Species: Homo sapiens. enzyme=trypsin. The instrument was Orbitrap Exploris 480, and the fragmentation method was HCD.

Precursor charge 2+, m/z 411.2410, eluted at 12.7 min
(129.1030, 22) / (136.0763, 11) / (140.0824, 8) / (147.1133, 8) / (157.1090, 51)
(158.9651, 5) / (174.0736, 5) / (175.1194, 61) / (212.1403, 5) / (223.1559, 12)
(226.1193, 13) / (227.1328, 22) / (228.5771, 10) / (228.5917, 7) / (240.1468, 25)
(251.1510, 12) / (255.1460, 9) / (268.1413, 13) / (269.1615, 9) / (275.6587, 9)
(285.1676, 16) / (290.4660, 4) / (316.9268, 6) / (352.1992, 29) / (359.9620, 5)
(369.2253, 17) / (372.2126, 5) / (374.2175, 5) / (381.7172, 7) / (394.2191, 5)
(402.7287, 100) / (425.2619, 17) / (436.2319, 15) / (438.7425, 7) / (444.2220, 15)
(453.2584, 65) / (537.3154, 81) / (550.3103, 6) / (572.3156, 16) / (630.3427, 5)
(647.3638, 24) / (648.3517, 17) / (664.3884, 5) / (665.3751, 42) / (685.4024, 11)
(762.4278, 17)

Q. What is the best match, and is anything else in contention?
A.
* RQPAPPR (99%)

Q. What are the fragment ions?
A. 157.11 is y1-H2O+, 175.12 is y1+, 226.12 is int QP, 227.13 is b4++, 255.15 is y2-NH3+, 268.14 is b2-NH3+, 269.16 is y5++, 275.66 is b5++, 285.17 is b2+, 352.20 is y3-NH3+, 369.23 is y3+, 402.73 is precursor-NH3++, 425.26 is a4+, 436.23 is b4-NH3+, 453.26 is b4+, 537.32 is y5+, 550.31 is b5+, 630.34 is b6-NH3+, 647.36 is b6+, 648.35 is y6-NH3+, 665.38 is y6+